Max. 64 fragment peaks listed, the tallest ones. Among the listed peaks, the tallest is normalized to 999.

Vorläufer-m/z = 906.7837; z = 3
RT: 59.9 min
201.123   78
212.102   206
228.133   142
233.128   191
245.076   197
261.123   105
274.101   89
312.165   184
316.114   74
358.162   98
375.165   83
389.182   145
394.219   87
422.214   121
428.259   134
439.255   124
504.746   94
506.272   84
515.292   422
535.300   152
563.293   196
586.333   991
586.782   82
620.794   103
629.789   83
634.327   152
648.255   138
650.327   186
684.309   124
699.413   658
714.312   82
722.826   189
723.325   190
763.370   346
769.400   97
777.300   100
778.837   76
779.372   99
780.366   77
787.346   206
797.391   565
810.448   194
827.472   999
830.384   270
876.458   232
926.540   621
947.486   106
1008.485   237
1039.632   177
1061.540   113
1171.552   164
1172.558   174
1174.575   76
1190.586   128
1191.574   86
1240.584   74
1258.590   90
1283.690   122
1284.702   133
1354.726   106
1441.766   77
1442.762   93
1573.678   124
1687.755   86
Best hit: ATEGKDEVPILDLM[Oxidation]ENAIEAGPAYR
Certainty: fairly high, 90%
Mods: oxidation on M14 | Bond coverage: 9 of 24 | From protein: Superoxide dismutase (PTTT1_LOCUS13902, A0A8J9S3M0) | Position in protein: 41-65 | Order not shown by the fragments: A1-V8, P9-M14, P22-R25
Peak annotations: 506.27 y4 | 563.29 y5 | 634.33 y6 | 763.37 y7 | 876.46 y8 | 947.49 y9 | 1061.54 y10 | 1190.59 y11 | 830.38 b8 | 1172.56 y11-H2O | 586.78 y11-H2O 2+

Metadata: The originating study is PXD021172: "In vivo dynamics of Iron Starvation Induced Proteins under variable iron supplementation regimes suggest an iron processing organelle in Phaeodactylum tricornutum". Origin (species): Phaeodactylum tricornutum. Experimental condition: material: cells. Proteolysis: trypsin. The mass spectrometer used for acquisition was Q Exactive Plus.